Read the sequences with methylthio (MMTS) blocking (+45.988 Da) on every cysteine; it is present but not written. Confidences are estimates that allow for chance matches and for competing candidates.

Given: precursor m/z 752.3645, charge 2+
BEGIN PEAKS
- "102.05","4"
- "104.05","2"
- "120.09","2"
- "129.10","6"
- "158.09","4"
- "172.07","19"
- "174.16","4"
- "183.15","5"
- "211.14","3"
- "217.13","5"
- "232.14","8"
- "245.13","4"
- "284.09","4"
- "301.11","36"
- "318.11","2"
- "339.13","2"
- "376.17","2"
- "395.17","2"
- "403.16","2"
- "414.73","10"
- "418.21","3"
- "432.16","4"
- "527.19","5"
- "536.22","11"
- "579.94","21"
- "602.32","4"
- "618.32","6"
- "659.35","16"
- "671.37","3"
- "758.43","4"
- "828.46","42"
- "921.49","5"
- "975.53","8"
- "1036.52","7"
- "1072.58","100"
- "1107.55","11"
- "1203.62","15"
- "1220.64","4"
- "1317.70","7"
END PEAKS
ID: NGEMPFPITVADGR [confident]
Precursor mass error: -2.9 ppm
Intensity explained: 72%
Bond coverage: 8 of 13
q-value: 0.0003
Organism: Saccharomyces cerevisiae
Measured neutral mass: 1502.714 Da
Matched peaks: 1072.58 is y10; 828.46 is y8; 301.11 is b3; 172.07 is b2; 1203.62 is y11; 414.73 is y8^2+; 232.14 is y2; 975.53 is y9; 618.32 is y6; 217.13 is internal PF-CO; 183.15 is internal PI-CO; 102.05 is imm(E); 284.09 is b3-NH3; 245.13 is internal PF; 432.16 is b4; 602.32 is y11^2+; 158.09 is y1-NH3; 211.14 is internal PI; 418.21 is y4; 376.17 is internal MPF; 318.11 is internal GEM; 104.05 is imm(M)

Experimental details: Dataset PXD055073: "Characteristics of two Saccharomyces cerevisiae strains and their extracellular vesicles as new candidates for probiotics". Sample: Saccharomyces cerevisiae. The study compares the probiotic properties of two Saccharomyces cerevisiae strains with a commercial probiotic yeast (S. boulardii) and characterises their extracellular vesicles. The vesicles were isolated by multistep filtration and their protein cargo was profiled by LC-MS/MS to find extracellular vesicle marker proteins. Sample details: material: extracellular vesicles. Enzymatic digestion was performed using trypsin. Acquired on Q Exactive.